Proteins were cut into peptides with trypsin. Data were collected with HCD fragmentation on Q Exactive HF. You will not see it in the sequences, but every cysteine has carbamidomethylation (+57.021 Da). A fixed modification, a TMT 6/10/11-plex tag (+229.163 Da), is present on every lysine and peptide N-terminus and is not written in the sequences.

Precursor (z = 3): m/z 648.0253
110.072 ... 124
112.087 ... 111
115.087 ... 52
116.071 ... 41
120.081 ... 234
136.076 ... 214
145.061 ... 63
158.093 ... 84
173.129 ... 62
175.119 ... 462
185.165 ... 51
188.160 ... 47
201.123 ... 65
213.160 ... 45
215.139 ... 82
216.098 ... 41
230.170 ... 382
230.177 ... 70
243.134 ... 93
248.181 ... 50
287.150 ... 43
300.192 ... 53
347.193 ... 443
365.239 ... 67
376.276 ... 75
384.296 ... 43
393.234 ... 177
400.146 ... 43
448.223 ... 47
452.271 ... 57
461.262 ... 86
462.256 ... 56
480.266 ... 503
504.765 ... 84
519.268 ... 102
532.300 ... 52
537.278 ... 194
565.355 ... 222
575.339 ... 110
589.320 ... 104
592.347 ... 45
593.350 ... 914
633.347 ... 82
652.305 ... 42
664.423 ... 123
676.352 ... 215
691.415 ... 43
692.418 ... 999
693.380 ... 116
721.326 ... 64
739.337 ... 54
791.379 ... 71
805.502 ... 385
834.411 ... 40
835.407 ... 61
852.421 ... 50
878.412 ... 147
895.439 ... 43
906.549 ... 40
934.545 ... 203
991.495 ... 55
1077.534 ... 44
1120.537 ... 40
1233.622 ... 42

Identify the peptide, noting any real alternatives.
YSLVLELSDSGAFRR [99%]

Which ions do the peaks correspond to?
imm(R-NH3): 112.087
imm(F): 120.081
imm(Y): 136.076
SG internal: 145.061
y1-NH3: 158.093
SL-CO internal: 173.129
y1: 175.119
LV-CO internal: 185.165
SL internal: 201.123
LV internal: 213.160
LE-CO internal: 215.139
SGA internal: 216.098
cleaved tag: 230.170
LE internal: 243.134
SLV internal: 300.192
y6++: 347.193
a1: 365.239
b1: 393.234
y8++: 448.223
a2: 452.271
y3-NH3: 461.262
b2-H2O: 462.256
b2: 480.266
y9++: 504.765
y4-NH3: 532.300
a3: 565.355
b3-H2O: 575.339
y5-NH3: 589.320
b3: 593.350
a4: 664.423
y6-NH3: 676.352
b4: 692.418
y6: 693.380
y7-NH3: 791.379
b5: 805.502
y8-NH3: 878.412
y8: 895.439
a6: 906.549
b6: 934.545
y9-NH3: 991.495
y10-NH3: 1120.537
y11-NH3: 1233.622

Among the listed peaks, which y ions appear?
y1, y6, y8 and y9.

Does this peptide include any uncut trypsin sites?
The sequence shows 1: after R14.

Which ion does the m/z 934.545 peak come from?
m/z 934.545 is labelled b6, which refers to the first 6 residues (YSLVLE), charge 1+.

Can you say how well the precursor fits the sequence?
The expected m/z is 648.0247, making the error +0.9 ppm.